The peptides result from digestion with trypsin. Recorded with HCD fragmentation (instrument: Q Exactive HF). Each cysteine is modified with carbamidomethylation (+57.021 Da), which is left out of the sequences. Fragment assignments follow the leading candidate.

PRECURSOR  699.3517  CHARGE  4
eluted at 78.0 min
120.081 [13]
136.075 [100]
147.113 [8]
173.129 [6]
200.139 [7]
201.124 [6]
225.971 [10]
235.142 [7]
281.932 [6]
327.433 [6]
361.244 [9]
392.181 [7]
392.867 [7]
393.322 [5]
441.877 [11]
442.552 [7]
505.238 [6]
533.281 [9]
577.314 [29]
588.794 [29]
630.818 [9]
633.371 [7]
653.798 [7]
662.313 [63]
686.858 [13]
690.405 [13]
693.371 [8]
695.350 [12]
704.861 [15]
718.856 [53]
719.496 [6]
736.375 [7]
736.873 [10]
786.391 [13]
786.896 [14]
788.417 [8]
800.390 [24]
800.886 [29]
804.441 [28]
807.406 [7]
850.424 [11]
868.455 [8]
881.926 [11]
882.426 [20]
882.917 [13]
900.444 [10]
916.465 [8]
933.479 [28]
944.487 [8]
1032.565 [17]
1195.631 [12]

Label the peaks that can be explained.
147.113 is y1 +K | 361.244 is y3 +TI | 577.314 is y5 +TD | 690.405 is y6 +L | 804.441 is y7 +N | 933.479 is y8 +E | 1032.565 is y9 +V | 1195.631 is y10 +Y | 736.375 is y12++ +LY | 788.417 is b6 | 588.794 is b9++ +M[Oxidation]IQ | 392.867 is b9+++ | 662.313 is b10++ +M[Oxidation] | 441.877 is b10+++ | 718.856 is b11++ +L | 800.390 is b12++ +Y | 881.926 is b13++ +Y | 916.465 is y8-NH3 | 800.886 is y13-H2O++ | 653.798 is b10-NH3++ | 392.181 is internal YVE | 120.081 is imm. F | 136.075 is imm. Y | 736.873 is y12++ isotope | 882.426 is b13++ isotope

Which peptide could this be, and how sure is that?
KFDFIHM[Oxidation]IQM[Oxidation]LYYVENLTDTIK (99%)

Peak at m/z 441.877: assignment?
The identity of the m/z 441.877 peak is b10+++: the first 10 residues (KFDFIHMIQM), charge 3+.

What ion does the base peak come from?
Assignment for m/z 136.075: imm. Y, i.e. the immonium ion of tyrosine.

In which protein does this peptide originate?
Histamine N-methyltransferase (LOC118282524, A0A8D2ZLF9), residues 416 to 437; the same sequence is also encoded elsewhere (other genes: 2).

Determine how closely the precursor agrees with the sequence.
We calculate m/z 699.3512, so the error is +0.7 ppm.